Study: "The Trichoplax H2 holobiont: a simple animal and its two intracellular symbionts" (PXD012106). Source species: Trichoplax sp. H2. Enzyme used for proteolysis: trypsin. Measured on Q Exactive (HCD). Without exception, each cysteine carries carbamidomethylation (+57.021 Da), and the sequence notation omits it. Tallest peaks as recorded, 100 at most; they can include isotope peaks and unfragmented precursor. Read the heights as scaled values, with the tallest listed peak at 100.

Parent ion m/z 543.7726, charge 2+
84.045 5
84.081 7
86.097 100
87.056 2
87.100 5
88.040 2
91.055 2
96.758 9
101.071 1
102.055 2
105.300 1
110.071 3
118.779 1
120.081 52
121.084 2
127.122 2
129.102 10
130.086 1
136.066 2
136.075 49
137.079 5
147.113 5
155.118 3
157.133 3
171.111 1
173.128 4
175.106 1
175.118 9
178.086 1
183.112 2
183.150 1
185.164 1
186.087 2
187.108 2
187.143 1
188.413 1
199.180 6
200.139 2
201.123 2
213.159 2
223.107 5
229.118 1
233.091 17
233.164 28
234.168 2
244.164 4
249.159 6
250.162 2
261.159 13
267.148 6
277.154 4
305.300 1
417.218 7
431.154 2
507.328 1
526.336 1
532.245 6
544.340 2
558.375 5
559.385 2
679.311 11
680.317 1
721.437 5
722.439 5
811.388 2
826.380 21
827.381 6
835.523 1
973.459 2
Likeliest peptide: IFFFDNQR
Match confidence: firm
Modified residues: none; Formula: C52H71N13O13; Calculated monoisotopic mass: 1085.5294 Da; Mass error: +1.1 ppm; Bonds covered: 5 of 7; Observed mass: 1085.531 Da
Annotation: imm. Q-NH3 at 84.045; imm. L/I at 86.097; imm. N at 87.056; imm. L/I isotope at 87.100; imm. D at 88.040; imm. Q at 101.071; imm. F at 120.081; imm. F isotope at 121.084; y1 at 175.118; a2 at 233.164; a2 isotope at 234.168; b2 at 261.159; y3 at 417.218; y4 at 532.245; y5 at 679.311; y5 isotope at 680.317; y6 at 826.380; y6 isotope at 827.381